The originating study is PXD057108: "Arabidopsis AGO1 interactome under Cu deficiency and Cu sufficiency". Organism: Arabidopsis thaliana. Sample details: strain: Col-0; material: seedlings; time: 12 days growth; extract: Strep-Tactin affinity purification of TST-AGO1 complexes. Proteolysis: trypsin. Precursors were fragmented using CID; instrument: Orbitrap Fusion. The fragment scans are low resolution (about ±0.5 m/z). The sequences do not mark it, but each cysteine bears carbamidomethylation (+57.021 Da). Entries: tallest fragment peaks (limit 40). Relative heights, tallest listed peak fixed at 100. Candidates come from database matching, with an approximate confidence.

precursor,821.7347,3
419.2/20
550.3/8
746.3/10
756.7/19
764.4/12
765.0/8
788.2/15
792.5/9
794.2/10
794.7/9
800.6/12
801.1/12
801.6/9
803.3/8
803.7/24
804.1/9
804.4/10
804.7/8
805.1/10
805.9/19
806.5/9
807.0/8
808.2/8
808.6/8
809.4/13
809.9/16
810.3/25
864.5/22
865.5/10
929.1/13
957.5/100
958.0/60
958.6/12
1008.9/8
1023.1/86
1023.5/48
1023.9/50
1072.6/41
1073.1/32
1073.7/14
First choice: DGFVMGEGAGVLVMESLEHAMKR (0.60)
Precursor neutral mass: 2462.182 Da
Fragment matches: 419.2: b(4) | 550.3: b(5) | 800.6: y(14) 2+ | 864.5: y(16) 2+ or b(9) | 929.1: y(17) 2+ | 957.5: y(18) 2+ | 1023.1: y(19) 2+ | 1072.6: y(20) 2+